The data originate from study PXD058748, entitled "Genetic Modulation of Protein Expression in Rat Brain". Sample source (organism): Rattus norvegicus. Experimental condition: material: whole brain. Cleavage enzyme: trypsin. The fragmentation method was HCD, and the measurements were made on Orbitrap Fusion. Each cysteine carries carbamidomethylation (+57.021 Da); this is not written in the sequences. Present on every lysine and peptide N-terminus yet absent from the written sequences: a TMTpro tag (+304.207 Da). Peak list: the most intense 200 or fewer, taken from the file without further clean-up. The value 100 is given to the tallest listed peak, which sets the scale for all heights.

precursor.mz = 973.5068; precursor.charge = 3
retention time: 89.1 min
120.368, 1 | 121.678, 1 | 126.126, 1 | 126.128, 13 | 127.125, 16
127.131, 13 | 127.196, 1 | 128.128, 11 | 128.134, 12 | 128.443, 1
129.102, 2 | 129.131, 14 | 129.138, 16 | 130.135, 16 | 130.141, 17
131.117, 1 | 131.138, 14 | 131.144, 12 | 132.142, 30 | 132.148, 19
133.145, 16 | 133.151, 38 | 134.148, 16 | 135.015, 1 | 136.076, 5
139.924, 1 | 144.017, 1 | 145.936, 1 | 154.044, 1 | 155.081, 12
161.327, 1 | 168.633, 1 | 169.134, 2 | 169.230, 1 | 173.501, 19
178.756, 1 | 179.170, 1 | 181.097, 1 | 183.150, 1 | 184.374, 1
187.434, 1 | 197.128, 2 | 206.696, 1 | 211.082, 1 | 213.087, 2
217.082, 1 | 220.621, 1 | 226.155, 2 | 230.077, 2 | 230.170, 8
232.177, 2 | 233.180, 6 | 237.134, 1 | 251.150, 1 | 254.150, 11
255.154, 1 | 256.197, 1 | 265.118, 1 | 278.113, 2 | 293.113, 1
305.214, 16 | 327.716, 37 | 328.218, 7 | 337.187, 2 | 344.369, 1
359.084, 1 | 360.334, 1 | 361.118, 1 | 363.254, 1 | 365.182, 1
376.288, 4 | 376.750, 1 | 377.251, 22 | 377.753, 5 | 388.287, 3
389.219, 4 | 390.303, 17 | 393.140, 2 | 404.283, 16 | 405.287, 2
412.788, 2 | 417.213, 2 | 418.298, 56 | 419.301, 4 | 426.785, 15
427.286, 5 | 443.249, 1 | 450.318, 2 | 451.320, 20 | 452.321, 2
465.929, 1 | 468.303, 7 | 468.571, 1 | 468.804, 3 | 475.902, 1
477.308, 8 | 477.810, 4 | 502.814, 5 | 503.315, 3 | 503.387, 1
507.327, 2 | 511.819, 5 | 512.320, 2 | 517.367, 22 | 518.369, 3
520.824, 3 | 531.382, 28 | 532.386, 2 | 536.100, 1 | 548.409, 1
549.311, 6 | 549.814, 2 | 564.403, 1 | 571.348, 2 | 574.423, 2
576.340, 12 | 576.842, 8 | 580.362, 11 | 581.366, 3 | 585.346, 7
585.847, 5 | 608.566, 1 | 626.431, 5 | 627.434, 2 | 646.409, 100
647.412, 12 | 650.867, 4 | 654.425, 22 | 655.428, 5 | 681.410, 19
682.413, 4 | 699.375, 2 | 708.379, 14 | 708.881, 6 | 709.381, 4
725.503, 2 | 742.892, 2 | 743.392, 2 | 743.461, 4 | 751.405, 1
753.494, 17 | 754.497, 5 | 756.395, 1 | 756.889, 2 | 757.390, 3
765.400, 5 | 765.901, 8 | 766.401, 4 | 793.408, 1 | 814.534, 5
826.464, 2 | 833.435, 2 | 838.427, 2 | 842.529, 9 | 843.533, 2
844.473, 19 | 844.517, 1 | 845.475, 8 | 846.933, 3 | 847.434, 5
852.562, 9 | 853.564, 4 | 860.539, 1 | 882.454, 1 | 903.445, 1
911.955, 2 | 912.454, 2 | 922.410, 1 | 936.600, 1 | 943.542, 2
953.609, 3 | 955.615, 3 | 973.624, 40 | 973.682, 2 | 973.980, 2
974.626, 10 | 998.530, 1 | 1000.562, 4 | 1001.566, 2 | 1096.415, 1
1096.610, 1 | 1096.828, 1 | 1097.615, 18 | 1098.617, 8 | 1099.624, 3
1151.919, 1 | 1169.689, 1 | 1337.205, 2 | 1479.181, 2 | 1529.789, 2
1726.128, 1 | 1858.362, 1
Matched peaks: 451.320: y1 +K | 580.362: y2 +E | 681.410: y3 +T | 844.473: y4 +Y | 943.542: y5 +V | 1000.562: y6 +G | 1097.615: y7 +P | 549.311: y7^2+ | 404.283: b1 +V | 517.367: b2 +I | 654.425: b3 +H | 327.716: b3^2+ | 753.494: b4 +V | 377.251: b4^2+ | 852.562: b5 +V | 426.785: b5^2+ | 953.609: b6 +T | 477.308: b6^2+ | 520.824: b7^2+ +S | 1169.689: b8 +E | 585.346: b8^2+ | 650.867: b9^2+ +M | 708.379: b10^2+ +D | 1529.789: b11 +N | 765.400: b11^2+ | 846.933: b12^2+ +Y | 826.464: y4-H2O | 468.303: b6-H2O^2+ | 511.819: b7-H2O^2+ | 576.340: b8-H2O^2+ | 699.375: b10-H2O^2+ | 756.395: b11-H2O^2+ | 756.889: b11-NH3^2+ | 838.427: b12-NH3^2+ | 376.288: a1 | 626.431: a3 | 725.503: a4 | 155.081: int(PG) | 217.082: int(SE) | 230.077: int(DN) | 237.134: int(HV) | 251.150: int(IH) | 254.150: int(PGV) | 265.118: int(YT) | 278.113: int(NY) | 293.113: int(YE) | 361.118: int(MDN) | 393.140: int(DNY) | 417.213: int(PGVY) | 136.076: immonium Y | 305.214: intact tag | 126.126: reporter ion | 126.128: reporter ion | 127.125: reporter ion | 127.131: reporter ion | 128.128: reporter ion | 128.134: reporter ion | 129.131: reporter ion | 129.138: reporter ion | 130.135: reporter ion | 130.141: reporter ion | 131.138: reporter ion | 131.144: reporter ion | 132.142: reporter ion | 132.148: reporter ion | 133.145: reporter ion | 133.151: reporter ion | 134.148: reporter ion | 255.154: int(PGV) 13C | 328.218: b3^2+ 13C | 377.753: b4^2+ 13C | 405.287: b1 13C | 427.286: b5^2+ 13C | 452.321: y1 13C | 468.804: b6-H2O^2+ 13C | 477.810: b6^2+ 13C | 512.320: b7-H2O^2+ 13C | 518.369: b2 13C | 549.814: y7^2+ 13C | 576.842: b8-H2O^2+ 13C | 581.366: y2 13C | 585.847: b8^2+ 13C | 627.434: a3 13C | 655.428: b3 13C | 682.413: y3 13C | 708.881: b10^2+ 13C | 709.381: b10^2+ 13C2 | 754.497: b4 13C | 757.390: b11-NH3^2+ 13C | 765.901: b11^2+ 13C | 766.401: b11^2+ 13C2 | 845.475: y4 13C | 847.434: b12^2+ 13C | 853.564: b5 13C | 1001.566: y6 13C | 1098.617: y7 13C | 1099.624: y7 13C2
Best match: VIHVVTSEMDNYEPGVYTEK - 99%
PTMs: only the fixed ones | Calculated mass: 2917.5029 Da | Error: -1.5 ppm | Backbone bonds with an ion: 19 of 19 | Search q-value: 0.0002 | Protein match: Catenin alpha-1 (Ctnna1, Q5U302) | Position in protein: 568-587 | Stretches of unproven order: none